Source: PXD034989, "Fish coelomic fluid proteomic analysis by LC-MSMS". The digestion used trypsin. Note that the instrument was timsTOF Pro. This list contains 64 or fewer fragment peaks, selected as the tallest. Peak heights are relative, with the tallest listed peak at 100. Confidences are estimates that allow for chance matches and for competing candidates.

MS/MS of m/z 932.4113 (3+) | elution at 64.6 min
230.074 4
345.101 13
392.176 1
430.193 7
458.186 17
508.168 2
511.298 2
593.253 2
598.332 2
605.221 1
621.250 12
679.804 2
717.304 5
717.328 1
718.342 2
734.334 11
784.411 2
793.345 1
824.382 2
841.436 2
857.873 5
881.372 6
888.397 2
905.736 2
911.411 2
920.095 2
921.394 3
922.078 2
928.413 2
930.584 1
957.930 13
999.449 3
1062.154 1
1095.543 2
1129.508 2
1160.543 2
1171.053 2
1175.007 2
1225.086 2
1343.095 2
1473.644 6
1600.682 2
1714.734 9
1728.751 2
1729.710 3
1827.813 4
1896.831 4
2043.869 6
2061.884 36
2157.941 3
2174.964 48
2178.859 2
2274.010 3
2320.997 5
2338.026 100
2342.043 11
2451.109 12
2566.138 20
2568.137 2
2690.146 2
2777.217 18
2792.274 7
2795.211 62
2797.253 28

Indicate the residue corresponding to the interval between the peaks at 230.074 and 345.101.
Measured gap 115.027 versus residue mass 115.027: a match to aspartate (D).

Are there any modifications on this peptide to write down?
Yes, this peptide carries oxidation on M7 and carbamidomethylation on C13.

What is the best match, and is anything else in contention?
NDDIYLM(ox)SLNQDC(cam)QNNGWSHIGGK 0.99

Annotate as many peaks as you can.
230.074 -> b2, 345.101 -> b3, 430.193 -> a4, 458.186 -> b4, 511.298 -> y5, 593.253 -> a5, 598.332 -> y6, 621.250 -> b5, 717.304 -> b6-NH3, 734.334 -> b6, 784.411 -> y7, 841.436 -> y8, 857.873 -> y15++, 881.372 -> b7, 957.930 -> y17++, 1600.682 -> y14, 1714.734 -> y15, 1827.813 -> y16, 1896.831 -> y17-H2O, 2043.869 -> y18-H2O, 2061.884 -> y18, 2157.941 -> y19-NH3, 2174.964 -> y19, 2320.997 -> y20-NH3, 2338.026 -> y20, 2451.109 -> y21, 2566.138 -> y22, 2795.211 -> precursor

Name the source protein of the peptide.
Fish-egg lectin (A0A8C7PM17, Oncorhynchus mykiss), residues 175 to 198; the same sequence is also encoded elsewhere (other genes: 1).

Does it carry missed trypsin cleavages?
Missed sites: 0.

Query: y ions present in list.
y5, y6, y7, y8, y14, y15, y16, y17, y18, y19, y20, y21 and y22.

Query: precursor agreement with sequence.
The computed m/z is 932.4098; the error is therefore +1.6 ppm.